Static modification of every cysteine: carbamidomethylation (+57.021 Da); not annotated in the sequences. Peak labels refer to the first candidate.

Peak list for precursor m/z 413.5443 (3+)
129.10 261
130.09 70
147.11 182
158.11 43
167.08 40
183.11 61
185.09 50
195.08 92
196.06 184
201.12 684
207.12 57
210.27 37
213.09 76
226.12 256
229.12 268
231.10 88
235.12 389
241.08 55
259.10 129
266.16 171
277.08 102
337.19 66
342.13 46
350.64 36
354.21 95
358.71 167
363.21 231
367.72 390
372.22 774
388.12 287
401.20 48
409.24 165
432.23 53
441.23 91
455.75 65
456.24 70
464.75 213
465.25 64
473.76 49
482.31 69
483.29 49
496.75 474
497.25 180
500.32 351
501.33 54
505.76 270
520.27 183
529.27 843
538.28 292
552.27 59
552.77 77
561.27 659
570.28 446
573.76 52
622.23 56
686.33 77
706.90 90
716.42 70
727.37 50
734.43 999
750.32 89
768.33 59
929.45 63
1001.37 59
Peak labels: 147.11 -> y(1); 372.22 -> y(3); 500.32 -> y(4); 734.43 -> y(6); 367.72 -> y(6)²⁺; 441.23 -> y(7)²⁺; 505.76 -> y(8)²⁺; 570.28 -> y(9)²⁺; 229.12 -> b(2); 129.10 -> y(1)-H2O; 130.09 -> y(1)-NH3; 354.21 -> y(3)-H2O; 482.31 -> y(4)-H2O; 409.24 -> y(7)-CH4SO²⁺; 473.76 -> y(8)-CH4SO²⁺; 496.75 -> y(8)-H2O²⁺; 497.25 -> y(8)-NH3²⁺; 538.28 -> y(9)-CH4SO²⁺; 561.27 -> y(9)-H2O²⁺; 201.12 -> a(2); 207.12 -> internal PH-CO; 226.12 -> internal PQ; 235.12 -> internal PH; 266.16 -> internal HK; 277.08 -> internal EM(+15.99); 363.21 -> internal PHK
Peptide candidates:
#1 VEEM(+15.99)PHKPQK	0.99
Modifications: oxidation on M4
Molecular formula: C53H87N15O17S
Explained intensity: 67%
Cleavages seen: 7 of 9
Organism: Homo sapiens

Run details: Sample from Homo sapiens. Proteins were subjected to digestion with trypsin. The technique used to fragment the peptides was HCD.